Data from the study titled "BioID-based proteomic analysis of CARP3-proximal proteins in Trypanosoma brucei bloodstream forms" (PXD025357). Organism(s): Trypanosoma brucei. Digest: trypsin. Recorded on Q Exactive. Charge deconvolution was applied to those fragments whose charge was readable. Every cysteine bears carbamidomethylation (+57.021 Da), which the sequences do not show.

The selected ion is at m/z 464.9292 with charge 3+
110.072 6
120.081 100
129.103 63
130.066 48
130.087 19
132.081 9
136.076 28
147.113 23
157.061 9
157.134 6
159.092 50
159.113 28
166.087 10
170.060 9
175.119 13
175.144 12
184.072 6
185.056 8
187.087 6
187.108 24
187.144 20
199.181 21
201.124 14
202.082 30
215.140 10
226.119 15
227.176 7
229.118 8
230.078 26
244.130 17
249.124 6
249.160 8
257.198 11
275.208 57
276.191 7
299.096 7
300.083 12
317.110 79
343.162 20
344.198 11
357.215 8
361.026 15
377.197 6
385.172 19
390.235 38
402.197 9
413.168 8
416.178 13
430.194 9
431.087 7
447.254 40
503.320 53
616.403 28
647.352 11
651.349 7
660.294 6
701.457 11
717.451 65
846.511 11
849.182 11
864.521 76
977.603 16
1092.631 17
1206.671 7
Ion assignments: y1 (147.11), y2 (275.21), y3 (390.24), y4 (503.32), y5 (616.40), y6 (717.45), y7 (864.52), y8 (977.60), y9 (1092.63), y10 (1206.67), y11++ (647.35), b2 (187.11), b4 (416.18), y1-H2O (129.10), y1-NH3 (130.09), y2-H2O (257.20), y7-H2O (846.51), a2 (159.11), internal SN-H2O (184.07), internal TI-CO (187.14), internal IL-CO (199.18), internal DL-CO (201.12), internal SN (202.08), internal TI (215.14), internal IL (227.18), internal DL (229.12), internal ND (230.08), internal DK (244.13), internal FT (249.12), internal SND-H2O (299.10), internal SND (317.11), internal NDL (343.16), internal LDK (357.22), internal SNDL (430.19), immonium F (120.08)
What it could be:
#1 VSNDLFTILDKK, confident
Elemental formula: C63H105N15O20; Matched intensity: 70%; Backbone bonds with an ion: 11 of 11; Source protein: Kinesin-like protein (Tb08.26A17.630, Q57XC6); Species: Trypanosoma brucei; Observed mass: 1391.766 Da